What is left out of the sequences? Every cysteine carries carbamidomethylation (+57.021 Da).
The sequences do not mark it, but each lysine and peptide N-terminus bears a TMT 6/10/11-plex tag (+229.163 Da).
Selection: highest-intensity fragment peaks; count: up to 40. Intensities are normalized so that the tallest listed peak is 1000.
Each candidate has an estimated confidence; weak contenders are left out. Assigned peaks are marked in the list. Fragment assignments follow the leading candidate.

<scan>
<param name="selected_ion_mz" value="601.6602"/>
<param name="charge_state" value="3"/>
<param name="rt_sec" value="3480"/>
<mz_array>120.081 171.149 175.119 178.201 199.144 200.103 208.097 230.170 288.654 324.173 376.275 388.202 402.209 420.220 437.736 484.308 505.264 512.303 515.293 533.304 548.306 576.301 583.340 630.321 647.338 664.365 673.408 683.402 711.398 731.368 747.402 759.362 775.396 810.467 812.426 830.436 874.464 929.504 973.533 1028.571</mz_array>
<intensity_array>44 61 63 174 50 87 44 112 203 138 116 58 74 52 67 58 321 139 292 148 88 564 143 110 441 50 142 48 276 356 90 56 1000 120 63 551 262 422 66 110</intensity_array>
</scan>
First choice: unidentified
Observed mass: 1801.959 Da

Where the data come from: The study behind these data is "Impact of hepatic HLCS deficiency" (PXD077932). The sample was prepared from Mus musculus. Sample conditions: run type: fraction series; material: liver; genotype: Hlcs floxed; time: 24 h fasted; tmt mix: eGFP-injected control and iCre-injected Hlcs liver knockout; fraction: 15. Digestion enzyme: trypsin. The instrument was Orbitrap Fusion Lumos, and the fragmentation method was HCD.